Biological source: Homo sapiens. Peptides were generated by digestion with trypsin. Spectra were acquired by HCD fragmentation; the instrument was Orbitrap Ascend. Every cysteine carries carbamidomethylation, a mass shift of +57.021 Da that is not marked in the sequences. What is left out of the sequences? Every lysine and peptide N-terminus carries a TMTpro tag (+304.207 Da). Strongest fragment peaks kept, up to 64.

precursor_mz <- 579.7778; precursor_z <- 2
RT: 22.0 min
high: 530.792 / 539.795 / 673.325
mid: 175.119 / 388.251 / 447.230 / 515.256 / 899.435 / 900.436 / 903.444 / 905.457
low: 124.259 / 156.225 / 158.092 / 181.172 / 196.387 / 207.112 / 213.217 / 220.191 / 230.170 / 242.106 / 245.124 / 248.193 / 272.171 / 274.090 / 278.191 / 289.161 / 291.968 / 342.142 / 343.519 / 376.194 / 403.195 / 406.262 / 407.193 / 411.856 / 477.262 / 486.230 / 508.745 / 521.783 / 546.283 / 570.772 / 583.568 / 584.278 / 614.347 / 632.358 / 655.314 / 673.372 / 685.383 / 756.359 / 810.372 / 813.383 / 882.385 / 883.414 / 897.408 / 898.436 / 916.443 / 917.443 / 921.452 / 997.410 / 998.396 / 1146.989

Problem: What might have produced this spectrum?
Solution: T(ph)PEANSR, high, 98%

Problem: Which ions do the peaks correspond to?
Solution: 158.092 y1-NH3, 175.119 y1, 245.124 y2-NH3, 376.194 y3, 447.230 y4, 486.230 b1, 530.792 parent-H3PO4(2+), 570.772 parent-H2O(2+), 614.347 b3-H3PO4, 655.314 y6-H2O, 673.325 y6, 685.383 b4-H3PO4, 897.408 b5